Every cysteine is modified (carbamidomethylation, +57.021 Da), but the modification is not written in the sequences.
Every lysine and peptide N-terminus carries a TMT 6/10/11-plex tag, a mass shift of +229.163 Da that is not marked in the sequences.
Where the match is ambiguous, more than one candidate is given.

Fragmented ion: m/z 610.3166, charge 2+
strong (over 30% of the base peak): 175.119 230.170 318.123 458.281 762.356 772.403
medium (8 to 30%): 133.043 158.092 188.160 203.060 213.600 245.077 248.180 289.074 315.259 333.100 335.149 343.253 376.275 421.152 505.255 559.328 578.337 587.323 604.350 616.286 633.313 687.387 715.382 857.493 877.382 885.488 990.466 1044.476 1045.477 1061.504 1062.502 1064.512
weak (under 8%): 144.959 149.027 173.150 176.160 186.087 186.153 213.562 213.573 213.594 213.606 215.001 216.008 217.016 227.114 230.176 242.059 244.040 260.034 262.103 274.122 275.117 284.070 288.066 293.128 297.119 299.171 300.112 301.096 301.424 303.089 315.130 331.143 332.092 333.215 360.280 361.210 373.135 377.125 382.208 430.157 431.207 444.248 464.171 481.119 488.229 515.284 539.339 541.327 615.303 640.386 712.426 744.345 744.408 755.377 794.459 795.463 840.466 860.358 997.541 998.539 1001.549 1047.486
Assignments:
y1 +R 175.119
y2 +C 335.149
y4 +GL 505.255
y5 +Q 633.313
y6 +E 762.356
y7 +D 877.382
b1 +L 343.253
b2 +D 458.281
b3 +E 587.323
b4 +Q 715.382
b5 +G 772.403
b6 +L 885.488
y1-17 158.092
y2-17 318.123
y3-17 431.207
y4-17 488.229
y5-17 616.286
y6-18 744.345
y7-17 860.358
b5-17 755.377
a1 315.259
a3 559.328
a4 687.387
a5 744.408
a6 857.493
int QG 186.087
int DE 245.077
int LC 274.122
int EQG-18 297.119
int QGL 299.171
int EQG 315.130
int GLC 331.143
int DEQ 373.135
int DEQG 430.157
imm(C(cam)) 133.043
whole tag 230.170
Top candidate: LDEQGLCR [0.90]
Bond coverage: 7 of 7; Protein match: Signal-induced proliferation-associated 1-like protein 3 (Sipa1l3, G3X9J0); Position in protein: 608-615; Precursor neutral mass: 1218.619 Da; Residues whose order the peaks leave open: none

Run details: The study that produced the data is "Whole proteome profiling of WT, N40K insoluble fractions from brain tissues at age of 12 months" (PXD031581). The sample under study is from Mus musculus. Conditions of this sample: run type: fraction series; material: hippocampus; time: 12 months of age; extract: RIPA-insoluble fraction (8 M urea, 2% SDS); tmt mix: wild type and N40K transgenic; fraction: 29. Peptides were generated by digestion with trypsin. MS instrument: Q Exactive HF | fragmentation: HCD.